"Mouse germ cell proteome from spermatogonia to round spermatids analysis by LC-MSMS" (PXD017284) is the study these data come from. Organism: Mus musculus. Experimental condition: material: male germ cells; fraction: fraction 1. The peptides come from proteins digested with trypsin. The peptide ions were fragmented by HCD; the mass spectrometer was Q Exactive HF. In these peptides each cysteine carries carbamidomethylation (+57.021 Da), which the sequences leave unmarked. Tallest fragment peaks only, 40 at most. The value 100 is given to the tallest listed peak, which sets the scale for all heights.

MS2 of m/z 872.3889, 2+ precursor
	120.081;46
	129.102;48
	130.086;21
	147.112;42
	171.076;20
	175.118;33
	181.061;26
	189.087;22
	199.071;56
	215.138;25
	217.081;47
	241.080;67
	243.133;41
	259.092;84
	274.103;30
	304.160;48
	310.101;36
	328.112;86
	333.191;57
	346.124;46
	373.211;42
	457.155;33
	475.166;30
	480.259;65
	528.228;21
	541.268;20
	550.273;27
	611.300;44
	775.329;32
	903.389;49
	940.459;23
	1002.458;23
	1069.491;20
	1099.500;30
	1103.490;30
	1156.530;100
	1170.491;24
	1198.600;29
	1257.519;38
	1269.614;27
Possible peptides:
1. ESEEISEDTLMFWK (0.99)
PTMs: none
Error: -4.4 ppm
Bonds covered: 10 of 13
Protein's organism: Mus musculus
Measured neutral mass: 1742.763 Da
Residues whose order the peaks leave open: E1-S2, D8-L10
Assignments: immonium F 120.08, y1-H2O 129.10, y1-NH3 130.09, y1 147.11, a2 189.09, b2-H2O 199.07, int(TL) 215.14, b2 217.08, int(EE-H2O) 241.08, int(EI) 243.13, int(EE) 259.09, b3-H2O 328.11, y2 333.19, b3 346.12, b4-H2O 457.16, b4 475.17, y3 480.26, y4 611.30, y7 940.46, y8 1069.49, y9 1156.53, y10 1269.61